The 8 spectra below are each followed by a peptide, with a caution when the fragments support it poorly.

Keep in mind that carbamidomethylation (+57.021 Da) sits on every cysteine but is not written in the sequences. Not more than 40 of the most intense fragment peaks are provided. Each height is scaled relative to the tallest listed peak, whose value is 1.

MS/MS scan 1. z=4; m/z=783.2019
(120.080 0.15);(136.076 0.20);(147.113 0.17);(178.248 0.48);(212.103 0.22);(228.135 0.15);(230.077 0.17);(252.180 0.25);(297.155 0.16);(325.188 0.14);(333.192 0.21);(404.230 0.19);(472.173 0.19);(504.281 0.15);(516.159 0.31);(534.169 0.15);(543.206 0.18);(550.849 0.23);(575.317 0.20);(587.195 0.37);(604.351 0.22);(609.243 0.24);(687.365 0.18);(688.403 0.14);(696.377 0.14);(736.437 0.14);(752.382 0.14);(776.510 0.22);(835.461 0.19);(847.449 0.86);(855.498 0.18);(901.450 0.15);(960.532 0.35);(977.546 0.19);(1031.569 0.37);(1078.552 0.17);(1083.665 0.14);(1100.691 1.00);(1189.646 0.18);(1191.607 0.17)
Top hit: NDEELNK[+8.0142]LLGGVTIAQGGVLPNIQAVLLPK[+8.0142]
Posterior probability: 60%
Alternatives: n/a
Assigned peaks:
(120.080 0.15) "n/a";(136.076 0.20) "n/a";(147.113 0.17) "n/a";(178.248 0.48) "n/a";(212.103 0.22) "n/a";(228.135 0.15) "LGG internal";(230.077 0.17) "b2";(252.180 0.25) "y2";(297.155 0.16) "n/a";(325.188 0.14) "LPN internal";(333.192 0.21) "n/a";(404.230 0.19) "n/a";(472.173 0.19) "n/a";(504.281 0.15) "n/a";(516.159 0.31) "n/a";(534.169 0.15) "n/a";(543.206 0.18) "n/a";(550.849 0.23) "y10++";(575.317 0.20) "n/a";(587.195 0.37) "n/a";(604.351 0.22) "n/a";(609.243 0.24) "n/a";(687.365 0.18) "b13-H2O++";(688.403 0.14) "n/a";(696.377 0.14) "n/a";(736.437 0.14) "n/a";(752.382 0.14) "n/a";(776.510 0.22) "y7";(835.461 0.19) "n/a";(847.449 0.86) "n/a";(855.498 0.18) "n/a";(901.450 0.15) "n/a";(960.532 0.35) "n/a";(977.546 0.19) "n/a";(1031.569 0.37) "n/a";(1078.552 0.17) "n/a";(1083.665 0.14) "y22++";(1100.691 1.00) "y10";(1189.646 0.18) "n/a";(1191.607 0.17) "b11"

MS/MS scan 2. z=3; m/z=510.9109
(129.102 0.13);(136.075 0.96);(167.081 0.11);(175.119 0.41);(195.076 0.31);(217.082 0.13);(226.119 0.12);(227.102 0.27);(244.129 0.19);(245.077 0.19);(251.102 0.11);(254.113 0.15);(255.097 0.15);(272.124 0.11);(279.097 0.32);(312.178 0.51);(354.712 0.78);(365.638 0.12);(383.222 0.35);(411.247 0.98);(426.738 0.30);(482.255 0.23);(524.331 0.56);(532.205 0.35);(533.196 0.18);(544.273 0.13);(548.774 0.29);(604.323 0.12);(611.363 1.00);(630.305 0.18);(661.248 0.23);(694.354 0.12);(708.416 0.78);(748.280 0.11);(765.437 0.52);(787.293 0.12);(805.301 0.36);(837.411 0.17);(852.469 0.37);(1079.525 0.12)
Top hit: QE[+14.0157]YDESGPSIVHR
Posterior probability: 90%
Alternatives: n/a
Assigned peaks:
(129.102 0.13) "n/a";(136.075 0.96) "imm(Y)";(167.081 0.11) "n/a";(175.119 0.41) "y1";(195.076 0.31) "n/a";(217.082 0.13) "ES internal";(226.119 0.12) "n/a";(227.102 0.27) "n/a";(244.129 0.19) "a2";(245.077 0.19) "DE internal";(251.102 0.11) "YD-CO internal";(254.113 0.15) "b2-H2O";(255.097 0.15) "b2-NH3";(272.124 0.11) "b2";(279.097 0.32) "YD internal";(312.178 0.51) "y2";(354.712 0.78) "y6++";(365.638 0.12) "n/a";(383.222 0.35) "y7++";(411.247 0.98) "y3";(426.738 0.30) "y8++";(482.255 0.23) "y9-H2O++";(524.331 0.56) "y4";(532.205 0.35) "b4-H2O";(533.196 0.18) "n/a";(544.273 0.13) "n/a";(548.774 0.29) "y10++";(604.323 0.12) "n/a";(611.363 1.00) "y5";(630.305 0.18) "y11++";(661.248 0.23) "b5-H2O";(694.354 0.12) "n/a";(708.416 0.78) "y6";(748.280 0.11) "b6-H2O";(765.437 0.52) "y7";(787.293 0.12) "n/a";(805.301 0.36) "b7-H2O";(837.411 0.17) "n/a";(852.469 0.37) "y8";(1079.525 0.12) "n/a"

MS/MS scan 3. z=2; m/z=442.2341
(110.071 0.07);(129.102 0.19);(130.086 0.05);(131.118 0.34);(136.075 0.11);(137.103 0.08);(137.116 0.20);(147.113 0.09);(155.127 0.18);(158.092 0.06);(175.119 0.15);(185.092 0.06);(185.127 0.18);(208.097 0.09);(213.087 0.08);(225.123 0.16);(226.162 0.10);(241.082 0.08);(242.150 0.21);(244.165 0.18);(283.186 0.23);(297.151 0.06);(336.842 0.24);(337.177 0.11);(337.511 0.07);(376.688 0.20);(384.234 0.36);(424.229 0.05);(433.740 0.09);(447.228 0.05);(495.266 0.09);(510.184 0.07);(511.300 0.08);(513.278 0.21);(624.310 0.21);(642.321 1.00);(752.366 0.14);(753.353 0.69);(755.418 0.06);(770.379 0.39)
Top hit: LQEETGAK[+8.0142]
Posterior probability: 99%
Alternatives: n/a
Assigned peaks:
(110.071 0.07) "n/a";(129.102 0.19) "n/a";(130.086 0.05) "n/a";(131.118 0.34) "n/a";(136.075 0.11) "n/a";(137.103 0.08) "n/a";(137.116 0.20) "y1-H2O";(147.113 0.09) "n/a";(155.127 0.18) "y1";(158.092 0.06) "n/a";(175.119 0.15) "n/a";(185.092 0.06) "n/a";(185.127 0.18) "n/a";(208.097 0.09) "n/a";(213.087 0.08) "n/a";(225.123 0.16) "b2-NH3";(226.162 0.10) "y2";(241.082 0.08) "n/a";(242.150 0.21) "b2";(244.165 0.18) "n/a";(283.186 0.23) "y3";(297.151 0.06) "n/a";(336.842 0.24) "n/a";(337.177 0.11) "n/a";(337.511 0.07) "n/a";(376.688 0.20) "y7-H2O++";(384.234 0.36) "y4";(424.229 0.05) "n/a";(433.740 0.09) "n/a";(447.228 0.05) "n/a";(495.266 0.09) "y5-H2O";(510.184 0.07) "n/a";(511.300 0.08) "n/a";(513.278 0.21) "y5";(624.310 0.21) "y6-H2O";(642.321 1.00) "y6";(752.366 0.14) "y7-H2O";(753.353 0.69) "y7-NH3";(755.418 0.06) "n/a";(770.379 0.39) "y7"

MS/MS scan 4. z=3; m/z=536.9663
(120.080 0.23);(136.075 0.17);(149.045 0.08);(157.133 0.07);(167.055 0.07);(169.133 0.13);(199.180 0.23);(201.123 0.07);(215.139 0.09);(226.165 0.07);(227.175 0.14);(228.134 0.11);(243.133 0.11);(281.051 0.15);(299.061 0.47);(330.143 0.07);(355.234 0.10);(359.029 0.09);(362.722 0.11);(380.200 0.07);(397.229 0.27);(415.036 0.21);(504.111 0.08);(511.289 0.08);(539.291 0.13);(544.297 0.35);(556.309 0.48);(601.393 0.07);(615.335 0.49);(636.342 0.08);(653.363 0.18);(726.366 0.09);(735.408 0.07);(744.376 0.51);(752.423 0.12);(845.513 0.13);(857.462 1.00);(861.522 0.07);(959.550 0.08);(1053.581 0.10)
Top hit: LLQSNPVLEAFGNAK[+8.0142]
Posterior probability: 99%
Alternatives: n/a
Assigned peaks:
(120.080 0.23) "imm(F)";(136.075 0.17) "n/a";(149.045 0.08) "n/a";(157.133 0.07) "n/a";(167.055 0.07) "n/a";(169.133 0.13) "n/a";(199.180 0.23) "a2";(201.123 0.07) "n/a";(215.139 0.09) "LE-CO internal";(226.165 0.07) "y2";(227.175 0.14) "b2";(228.134 0.11) "n/a";(243.133 0.11) "LE internal";(281.051 0.15) "n/a";(299.061 0.47) "n/a";(330.143 0.07) "QSN internal";(355.234 0.10) "b3";(359.029 0.09) "n/a";(362.722 0.11) "n/a";(380.200 0.07) "y4-NH3";(397.229 0.27) "y4";(415.036 0.21) "n/a";(504.111 0.08) "n/a";(511.289 0.08) "n/a";(539.291 0.13) "n/a";(544.297 0.35) "y5";(556.309 0.48) "b5";(601.393 0.07) "n/a";(615.335 0.49) "y6";(636.342 0.08) "b6-NH3";(653.363 0.18) "b6";(726.366 0.09) "y7-H2O";(735.408 0.07) "b7-NH3";(744.376 0.51) "y7";(752.423 0.12) "b7";(845.513 0.13) "n/a";(857.462 1.00) "y8";(861.522 0.07) "n/a";(959.550 0.08) "n/a";(1053.581 0.10) "y10"

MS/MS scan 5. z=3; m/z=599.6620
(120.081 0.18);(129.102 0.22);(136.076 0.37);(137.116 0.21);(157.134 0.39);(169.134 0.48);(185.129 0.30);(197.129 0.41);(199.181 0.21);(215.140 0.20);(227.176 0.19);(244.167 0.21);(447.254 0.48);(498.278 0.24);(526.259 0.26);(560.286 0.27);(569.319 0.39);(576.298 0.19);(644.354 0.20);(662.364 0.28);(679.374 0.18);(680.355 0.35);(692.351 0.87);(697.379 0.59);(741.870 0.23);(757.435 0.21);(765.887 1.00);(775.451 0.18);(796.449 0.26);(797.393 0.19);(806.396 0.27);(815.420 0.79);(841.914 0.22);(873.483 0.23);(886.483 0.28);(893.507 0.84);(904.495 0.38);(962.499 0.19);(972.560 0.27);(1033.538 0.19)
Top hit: EK[+8.0142]LPGELEPVQATQNK[+8.0142]
Posterior probability: 90%
Alternatives: n/a
Assigned peaks:
(120.081 0.18) "n/a";(129.102 0.22) "n/a";(136.076 0.37) "n/a";(137.116 0.21) "y1-H2O";(157.134 0.39) "n/a";(169.134 0.48) "n/a";(185.129 0.30) "n/a";(197.129 0.41) "n/a";(199.181 0.21) "n/a";(215.140 0.20) "n/a";(227.176 0.19) "n/a";(244.167 0.21) "n/a";(447.254 0.48) "y8++";(498.278 0.24) "y4";(526.259 0.26) "PGELE internal";(560.286 0.27) "n/a";(569.319 0.39) "y5";(576.298 0.19) "n/a";(644.354 0.20) "b6-H2O";(662.364 0.28) "b6";(679.374 0.18) "y6-H2O";(680.355 0.35) "y6-NH3";(692.351 0.87) "n/a";(697.379 0.59) "y6";(741.870 0.23) "n/a";(757.435 0.21) "b7-H2O";(765.887 1.00) "n/a";(775.451 0.18) "b7";(796.449 0.26) "y7";(797.393 0.19) "n/a";(806.396 0.27) "n/a";(815.420 0.79) "n/a";(841.914 0.22) "n/a";(873.483 0.23) "n/a";(886.483 0.28) "b8-H2O";(893.507 0.84) "y8";(904.495 0.38) "b8";(962.499 0.19) "n/a";(972.560 0.27) "n/a";(1033.538 0.19) "n/a"

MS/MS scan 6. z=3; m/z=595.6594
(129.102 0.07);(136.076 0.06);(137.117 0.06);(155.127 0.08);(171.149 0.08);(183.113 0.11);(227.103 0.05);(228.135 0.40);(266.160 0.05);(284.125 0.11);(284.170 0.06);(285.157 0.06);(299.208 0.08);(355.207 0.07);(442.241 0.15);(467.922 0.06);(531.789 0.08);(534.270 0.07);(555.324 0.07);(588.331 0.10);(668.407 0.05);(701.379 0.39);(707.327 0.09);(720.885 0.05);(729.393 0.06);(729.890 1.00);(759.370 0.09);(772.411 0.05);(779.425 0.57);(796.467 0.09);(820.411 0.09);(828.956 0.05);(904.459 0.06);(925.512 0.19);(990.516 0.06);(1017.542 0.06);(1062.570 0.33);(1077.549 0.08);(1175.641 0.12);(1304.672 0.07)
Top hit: AGVVGPELHEQLLSAEK[+8.0142]
Posterior probability: 99%
Alternatives: n/a
Assigned peaks:
(129.102 0.07) "n/a";(136.076 0.06) "n/a";(137.117 0.06) "y1-H2O";(155.127 0.08) "y1";(171.149 0.08) "n/a";(183.113 0.11) "n/a";(227.103 0.05) "PE internal";(228.135 0.40) "b3";(266.160 0.05) "y2-H2O";(284.125 0.11) "GPE internal";(284.170 0.06) "y2";(285.157 0.06) "n/a";(299.208 0.08) "n/a";(355.207 0.07) "y3";(442.241 0.15) "y4";(467.922 0.06) "n/a";(531.789 0.08) "y9++";(534.270 0.07) "n/a";(555.324 0.07) "y5";(588.331 0.10) "y10++";(668.407 0.05) "y6";(701.379 0.39) "y12++";(707.327 0.09) "n/a";(720.885 0.05) "y13-H2O++";(729.393 0.06) "n/a";(729.890 1.00) "y13++";(759.370 0.09) "n/a";(772.411 0.05) "n/a";(779.425 0.57) "y14++";(796.467 0.09) "y7";(820.411 0.09) "n/a";(828.956 0.05) "y15++";(904.459 0.06) "n/a";(925.512 0.19) "y8";(990.516 0.06) "n/a";(1017.542 0.06) "n/a";(1062.570 0.33) "y9";(1077.549 0.08) "n/a";(1175.641 0.12) "n/a";(1304.672 0.07) "n/a"

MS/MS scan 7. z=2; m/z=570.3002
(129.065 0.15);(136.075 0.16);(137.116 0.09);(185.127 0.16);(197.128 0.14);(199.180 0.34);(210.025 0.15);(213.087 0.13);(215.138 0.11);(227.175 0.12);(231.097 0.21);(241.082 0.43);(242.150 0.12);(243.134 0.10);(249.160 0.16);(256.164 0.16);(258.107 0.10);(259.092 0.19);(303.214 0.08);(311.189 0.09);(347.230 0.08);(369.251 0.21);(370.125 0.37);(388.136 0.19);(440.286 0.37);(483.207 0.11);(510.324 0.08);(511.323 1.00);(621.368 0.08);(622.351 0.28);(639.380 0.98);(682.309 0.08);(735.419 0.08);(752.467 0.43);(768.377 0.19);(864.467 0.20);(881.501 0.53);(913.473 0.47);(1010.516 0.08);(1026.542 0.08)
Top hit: EEELQAALAR[+10.0083]
Posterior probability: 99%
Alternatives: n/a
Assigned peaks:
(129.065 0.15) "n/a";(136.075 0.16) "n/a";(137.116 0.09) "n/a";(185.127 0.16) "y1";(197.128 0.14) "n/a";(199.180 0.34) "n/a";(210.025 0.15) "n/a";(213.087 0.13) "n/a";(215.138 0.11) "EL-CO internal";(227.175 0.12) "n/a";(231.097 0.21) "a2";(241.082 0.43) "b2-H2O";(242.150 0.12) "LQ internal";(243.134 0.10) "EL internal";(249.160 0.16) "n/a";(256.164 0.16) "y2";(258.107 0.10) "n/a";(259.092 0.19) "b2";(303.214 0.08) "n/a";(311.189 0.09) "n/a";(347.230 0.08) "n/a";(369.251 0.21) "y3";(370.125 0.37) "b3-H2O";(388.136 0.19) "b3";(440.286 0.37) "y4";(483.207 0.11) "b4-H2O";(510.324 0.08) "n/a";(511.323 1.00) "y5";(621.368 0.08) "n/a";(622.351 0.28) "y6-NH3";(639.380 0.98) "y6";(682.309 0.08) "b6-H2O";(735.419 0.08) "n/a";(752.467 0.43) "y7";(768.377 0.19) "n/a";(864.467 0.20) "n/a";(881.501 0.53) "y8";(913.473 0.47) "n/a";(1010.516 0.08) "n/a";(1026.542 0.08) "n/a"

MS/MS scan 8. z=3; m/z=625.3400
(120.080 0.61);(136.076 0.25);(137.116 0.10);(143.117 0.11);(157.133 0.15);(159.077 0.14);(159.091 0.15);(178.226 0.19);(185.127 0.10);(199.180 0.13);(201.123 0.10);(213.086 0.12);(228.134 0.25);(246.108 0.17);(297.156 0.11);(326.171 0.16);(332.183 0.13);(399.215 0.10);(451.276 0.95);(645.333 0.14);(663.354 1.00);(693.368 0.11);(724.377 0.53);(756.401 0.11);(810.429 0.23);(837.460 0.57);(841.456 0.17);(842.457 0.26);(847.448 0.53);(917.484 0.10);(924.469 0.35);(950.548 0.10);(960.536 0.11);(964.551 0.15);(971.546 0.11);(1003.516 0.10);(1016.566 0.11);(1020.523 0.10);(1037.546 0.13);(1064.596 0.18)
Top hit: DK[+8.0142]FPEVIINFPDPAQK[+8.0142]
Posterior probability: 90%
Alternatives: n/a
Assigned peaks:
(120.080 0.61) "imm(F)";(136.076 0.25) "n/a";(137.116 0.10) "y1-H2O";(143.117 0.11) "n/a";(157.133 0.15) "n/a";(159.077 0.14) "n/a";(159.091 0.15) "n/a";(178.226 0.19) "n/a";(185.127 0.10) "n/a";(199.180 0.13) "n/a";(201.123 0.10) "n/a";(213.086 0.12) "PD internal";(228.134 0.25) "IN internal";(246.108 0.17) "n/a";(297.156 0.11) "PAQ internal";(326.171 0.16) "PEV internal";(332.183 0.13) "y6++";(399.215 0.10) "b3";(451.276 0.95) "y4";(645.333 0.14) "n/a";(663.354 1.00) "y6";(693.368 0.11) "n/a";(724.377 0.53) "b6";(756.401 0.11) "n/a";(810.429 0.23) "y7";(837.460 0.57) "b7";(841.456 0.17) "n/a";(842.457 0.26) "n/a";(847.448 0.53) "n/a";(917.484 0.10) "n/a";(924.469 0.35) "y8";(950.548 0.10) "b8";(960.536 0.11) "n/a";(964.551 0.15) "n/a";(971.546 0.11) "n/a";(1003.516 0.10) "n/a";(1016.566 0.11) "n/a";(1020.523 0.10) "y9-NH3";(1037.546 0.13) "y9";(1064.596 0.18) "b9"

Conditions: The sample originates from Homo sapiens. Sample conditions: strain: PC-3; material: cells; extract: streptavidin pull-down of APEX-biotinylated proteins; silac mix: light empty-vector APEX control and heavy APEX-G3BP1. Peptides were generated by digestion with trypsin. Mass spectrometer Orbitrap Fusion Lumos, fragmentation HCD.